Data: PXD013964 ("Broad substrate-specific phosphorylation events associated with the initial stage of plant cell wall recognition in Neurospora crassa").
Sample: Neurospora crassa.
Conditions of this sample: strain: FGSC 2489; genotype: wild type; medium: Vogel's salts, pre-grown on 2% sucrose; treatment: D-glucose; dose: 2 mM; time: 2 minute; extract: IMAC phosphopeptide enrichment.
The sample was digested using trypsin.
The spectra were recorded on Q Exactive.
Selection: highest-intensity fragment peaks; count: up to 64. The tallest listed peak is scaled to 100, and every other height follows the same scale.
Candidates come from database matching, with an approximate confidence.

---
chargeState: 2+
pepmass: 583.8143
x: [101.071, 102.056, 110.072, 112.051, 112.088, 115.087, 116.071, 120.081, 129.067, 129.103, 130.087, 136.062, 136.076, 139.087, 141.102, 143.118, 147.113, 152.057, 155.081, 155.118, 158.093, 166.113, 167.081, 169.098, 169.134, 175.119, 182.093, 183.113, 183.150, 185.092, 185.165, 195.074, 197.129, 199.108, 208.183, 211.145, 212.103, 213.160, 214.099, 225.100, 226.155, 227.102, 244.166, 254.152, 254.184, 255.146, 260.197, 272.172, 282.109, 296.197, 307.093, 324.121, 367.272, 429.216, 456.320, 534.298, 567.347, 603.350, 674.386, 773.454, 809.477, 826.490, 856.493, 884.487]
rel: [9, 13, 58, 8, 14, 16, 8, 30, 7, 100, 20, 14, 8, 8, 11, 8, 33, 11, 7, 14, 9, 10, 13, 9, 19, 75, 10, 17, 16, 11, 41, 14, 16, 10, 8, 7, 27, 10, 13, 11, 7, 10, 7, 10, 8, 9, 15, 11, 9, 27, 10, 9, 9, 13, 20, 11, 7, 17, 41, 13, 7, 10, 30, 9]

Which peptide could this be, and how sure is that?
  LVT[+79.9663]VATLVDR [0.99]

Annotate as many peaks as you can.
R-NH3 immonium at 112.088; y1-NH3 at 158.093; y1 at 175.119; a2 at 185.165; b2 at 213.160; b3-H3PO4 at 296.197; b6-H3PO4 at 567.347; y5 at 603.350; y6 at 674.386; y7 at 773.454; y8-H3PO4 at 856.493

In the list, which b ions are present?
b2.

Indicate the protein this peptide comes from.
Small ribosomal subunit protein eS25 (rps-25, Q7SC06), residues 47 to 56.